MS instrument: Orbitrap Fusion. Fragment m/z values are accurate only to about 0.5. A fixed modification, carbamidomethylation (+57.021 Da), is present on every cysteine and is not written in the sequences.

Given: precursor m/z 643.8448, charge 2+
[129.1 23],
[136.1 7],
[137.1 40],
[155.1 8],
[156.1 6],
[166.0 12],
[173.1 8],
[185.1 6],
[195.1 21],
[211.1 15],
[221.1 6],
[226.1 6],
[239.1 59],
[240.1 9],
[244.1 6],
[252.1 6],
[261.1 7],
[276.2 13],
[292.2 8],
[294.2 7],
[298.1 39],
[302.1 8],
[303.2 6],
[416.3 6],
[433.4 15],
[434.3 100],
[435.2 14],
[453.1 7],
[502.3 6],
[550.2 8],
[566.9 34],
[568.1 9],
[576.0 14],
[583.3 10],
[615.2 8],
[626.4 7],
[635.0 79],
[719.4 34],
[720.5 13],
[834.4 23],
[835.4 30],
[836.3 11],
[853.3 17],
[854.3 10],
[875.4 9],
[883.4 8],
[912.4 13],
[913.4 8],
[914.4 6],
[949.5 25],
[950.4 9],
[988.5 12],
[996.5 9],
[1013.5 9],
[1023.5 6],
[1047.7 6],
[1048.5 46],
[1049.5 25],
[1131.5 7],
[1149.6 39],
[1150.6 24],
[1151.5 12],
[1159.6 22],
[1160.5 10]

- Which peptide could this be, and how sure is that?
  HTVDDGLDIR[Label:13C(6)15N(4)]K[Label:13C(6)15N(2)] 0.99

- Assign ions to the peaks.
  y3 at 434.3, parent-H2O 2+ at 635.0, b2 at 239.1, y9 at 1048.5, y1-H2O at 137.1, y10 at 1149.6, y6 at 719.4, b10 2+ at 566.9, b8-H2O at 835.4, y9 M+1 at 1049.5, y8 at 949.5, y10 M+1 at 1150.6, y7 at 834.4, b8 at 853.3, a2 at 211.1, y6 M+1 at 720.5, b8-H2O M+1 at 836.3, b8 M+1 at 854.3, y8 M+1 at 950.4, y1 at 155.1, b5-H2O at 550.2, b4 at 453.1, y10-H2O at 1131.5, b2-H2O at 221.1, y3-H2O at 416.3

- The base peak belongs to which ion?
  Peak at m/z 434.3, assigned y3: the last 3 residues (IRK), charge 1+.

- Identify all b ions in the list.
  b2, b4, b8 and b10.

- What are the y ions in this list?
  y1, y3, y6, y7, y8, y9 and y10.

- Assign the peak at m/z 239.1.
  Ion b2 is the peak at m/z 239.1: the first 2 residues (HT), charge 1+.